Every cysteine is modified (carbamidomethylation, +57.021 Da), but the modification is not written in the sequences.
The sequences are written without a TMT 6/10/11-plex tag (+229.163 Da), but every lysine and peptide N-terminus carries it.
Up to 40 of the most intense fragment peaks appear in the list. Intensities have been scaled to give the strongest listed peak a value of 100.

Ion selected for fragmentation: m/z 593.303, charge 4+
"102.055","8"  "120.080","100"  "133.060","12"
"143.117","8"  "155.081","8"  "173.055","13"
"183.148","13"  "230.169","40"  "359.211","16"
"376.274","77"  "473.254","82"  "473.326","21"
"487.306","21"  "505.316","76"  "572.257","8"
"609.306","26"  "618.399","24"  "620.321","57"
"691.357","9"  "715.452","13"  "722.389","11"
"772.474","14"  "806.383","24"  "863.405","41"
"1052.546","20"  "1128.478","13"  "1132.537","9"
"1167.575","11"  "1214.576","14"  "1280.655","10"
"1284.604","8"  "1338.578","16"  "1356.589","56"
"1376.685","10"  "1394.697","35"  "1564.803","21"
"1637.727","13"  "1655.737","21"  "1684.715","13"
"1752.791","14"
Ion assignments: 102.055 is imm E | 120.080 is imm F | 155.081 is internal-GP | 173.055 is internal-DG | 230.169 is intact tag | 359.211 is b1 | 376.274 is y1 | 473.254 is b2 | 487.306 is y2-H2O | 505.316 is y2 | 618.399 is y3 | 620.321 is b3 | 691.357 is b4 | 715.452 is y4 | 772.474 is y5 | 806.383 is b5 | 863.405 is b6 | 1167.575 is y8 | 1280.655 is y9 | 1338.578 is b10-H2O | 1356.589 is b10 | 1376.685 is y10-H2O | 1394.697 is y10 | 1564.803 is y12 | 1637.727 is b13-H2O | 1655.737 is b13 | 1752.791 is b14
First choice: ENFADGINIDIEGPIEK, carrying a calcium ion in place of two protons (+37.947 Da) at an undetermined site
Conf.: fairly confident, 90%
Source protein: GH18 domain-containing protein (NEMVEDRAFT_v1g171613, A7SKK4)

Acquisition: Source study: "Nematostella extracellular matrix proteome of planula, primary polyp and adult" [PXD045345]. Biological source: Nematostella vectensis. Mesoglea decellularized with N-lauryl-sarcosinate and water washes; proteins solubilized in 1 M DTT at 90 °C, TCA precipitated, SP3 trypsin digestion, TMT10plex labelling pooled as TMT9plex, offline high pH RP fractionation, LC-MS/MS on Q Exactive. The sample: material: decellularized mesoglea (extracellular matrix). Proteins were digested with trypsin. Source instrument: Q Exactive.